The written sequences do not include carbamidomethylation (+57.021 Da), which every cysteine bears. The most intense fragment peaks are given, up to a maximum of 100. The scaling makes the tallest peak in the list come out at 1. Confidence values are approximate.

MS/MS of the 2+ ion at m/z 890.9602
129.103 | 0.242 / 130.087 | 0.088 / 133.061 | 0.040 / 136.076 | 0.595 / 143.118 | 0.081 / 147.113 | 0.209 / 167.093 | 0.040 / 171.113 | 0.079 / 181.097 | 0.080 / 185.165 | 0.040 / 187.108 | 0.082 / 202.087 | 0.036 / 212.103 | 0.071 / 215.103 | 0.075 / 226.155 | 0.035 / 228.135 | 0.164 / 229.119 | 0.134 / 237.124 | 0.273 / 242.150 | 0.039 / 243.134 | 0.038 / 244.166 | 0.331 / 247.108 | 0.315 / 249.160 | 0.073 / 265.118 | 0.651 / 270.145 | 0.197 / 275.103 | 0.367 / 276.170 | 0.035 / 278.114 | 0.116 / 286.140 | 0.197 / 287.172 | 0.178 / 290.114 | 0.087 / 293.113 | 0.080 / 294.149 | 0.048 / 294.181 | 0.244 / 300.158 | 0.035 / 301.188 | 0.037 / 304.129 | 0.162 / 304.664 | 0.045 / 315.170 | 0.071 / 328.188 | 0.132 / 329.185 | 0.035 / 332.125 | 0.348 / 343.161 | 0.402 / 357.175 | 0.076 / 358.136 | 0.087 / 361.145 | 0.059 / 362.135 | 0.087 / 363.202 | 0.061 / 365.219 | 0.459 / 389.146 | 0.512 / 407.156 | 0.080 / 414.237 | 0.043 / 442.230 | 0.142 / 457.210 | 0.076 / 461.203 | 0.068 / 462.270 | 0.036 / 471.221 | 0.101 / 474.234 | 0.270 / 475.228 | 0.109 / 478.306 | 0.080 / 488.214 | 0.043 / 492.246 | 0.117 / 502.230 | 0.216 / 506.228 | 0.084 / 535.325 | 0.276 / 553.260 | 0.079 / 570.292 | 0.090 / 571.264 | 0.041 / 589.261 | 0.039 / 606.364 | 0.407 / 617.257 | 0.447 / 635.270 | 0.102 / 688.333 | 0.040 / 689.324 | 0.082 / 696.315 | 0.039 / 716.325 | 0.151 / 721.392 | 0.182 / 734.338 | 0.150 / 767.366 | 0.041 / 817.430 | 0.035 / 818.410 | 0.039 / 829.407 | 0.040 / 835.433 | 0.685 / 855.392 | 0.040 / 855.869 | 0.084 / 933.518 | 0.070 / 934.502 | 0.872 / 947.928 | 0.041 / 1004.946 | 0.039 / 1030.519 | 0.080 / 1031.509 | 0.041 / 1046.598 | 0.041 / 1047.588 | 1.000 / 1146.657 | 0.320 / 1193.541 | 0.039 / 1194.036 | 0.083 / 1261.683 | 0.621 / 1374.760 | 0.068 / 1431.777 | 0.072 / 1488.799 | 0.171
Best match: EYGGLDVLVNN(deam)AGIAFK
Match probability: 98%
Other contenders: nothing close
Modifications: deamidation on N11
Precursor error: +0.9 ppm
Explained intensity: 72%
Bond coverage: 15 of 16
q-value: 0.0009
Protein: Carbonyl reductase [NADPH] 1 (CBR1, P16152)
Precursor neutral mass: 1779.906 Da
Order not shown by the fragments: E1-Y2
Fragment annotation:
y1-H2O+ 129.103
y1-NH3+ 130.087
immonium Y 136.076
internal GL-CO 143.118
y1+ 147.113
internal GL 171.113
internal DV-CO 187.108
internal DV 215.103
internal GGL 228.135
internal LD 229.119
internal AGI 242.150
a2+ 265.118
b2-H2O+ 275.103
y2-H2O+ 276.170
internal YGG 278.114
internal GLD 286.140
b2+ 293.113
y2+ 294.181
internal LDV 328.188
b3-H2O+ 332.125
internal GGLD 343.161
internal N(deam)AGI 357.175
internal NN(deam)AG 358.136
y3+ 365.219
b4-H2O+ 389.146
b4+ 407.156
internal LVNN(deam) 442.230
y4+ 478.306
b5-H2O+ 502.230
y5+ 535.325
y6+ 606.364
b6-H2O+ 617.257
b6+ 635.270
b7-H2O+ 716.325
y7+ 721.392
b7+ 734.338
y16-H2O++ 817.430
y8-NH3+ 818.410
b8-H2O+ 829.407
y8+ 835.433
y9+ 934.502
y10+ 1047.588
y11+ 1146.657
y12+ 1261.683
y13+ 1374.760
y14+ 1431.777
y15+ 1488.799

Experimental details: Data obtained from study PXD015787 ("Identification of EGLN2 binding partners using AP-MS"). The sample comes from Homo sapiens. The sample: material: cell lysate GST pull-down; extract: GST affinity purification, tryptic peptides. The digesting enzyme was trypsin. Instrument = Q Exactive; fragmentation = HCD.